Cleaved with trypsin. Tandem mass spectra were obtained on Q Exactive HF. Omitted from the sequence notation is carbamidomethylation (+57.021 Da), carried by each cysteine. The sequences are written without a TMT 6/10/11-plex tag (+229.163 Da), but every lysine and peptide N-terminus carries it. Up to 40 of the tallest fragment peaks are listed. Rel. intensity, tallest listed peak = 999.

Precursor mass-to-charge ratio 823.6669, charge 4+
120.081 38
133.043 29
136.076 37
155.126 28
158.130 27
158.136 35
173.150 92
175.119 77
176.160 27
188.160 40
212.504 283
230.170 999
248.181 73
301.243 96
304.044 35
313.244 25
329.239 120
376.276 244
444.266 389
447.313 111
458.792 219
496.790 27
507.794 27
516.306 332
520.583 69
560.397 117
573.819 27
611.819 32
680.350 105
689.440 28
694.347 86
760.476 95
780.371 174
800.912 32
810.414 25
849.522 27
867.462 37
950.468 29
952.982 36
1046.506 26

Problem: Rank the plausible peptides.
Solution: VN(deam)KECCHGDLLECADDRAELAK
ID confidence: 98%

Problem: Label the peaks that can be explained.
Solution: 133.043 (C(cam) immonium), 230.170 (cleaved tag), 301.243 (a(1)), 329.239 (b(1)), 376.276 (y(1)), 444.266 (b(2)), 447.313 (y(2)), 458.792 (y(6)^2+), 507.794 (y(7)-17^2+), 516.306 (y(7)^2+), 520.583 (b(9)^3+), 560.397 (y(3)), 573.819 (y(8)^2+), 680.350 (y(10)-18^2+), 689.440 (y(4)), 694.347 (b(7)^2+), 760.476 (y(5)), 780.371 (b(9)^2+), 810.414 (y(12)^2+), 952.982 (y(15)^2+)

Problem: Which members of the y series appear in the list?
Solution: y1, y2, y3, y4, y5, y6, y7, y8, y12 and y15.

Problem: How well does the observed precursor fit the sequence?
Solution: The computed m/z is 823.6648; the error is therefore +2.5 ppm.

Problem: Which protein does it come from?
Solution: Albumin (Alb, P07724), residues 265 to 286.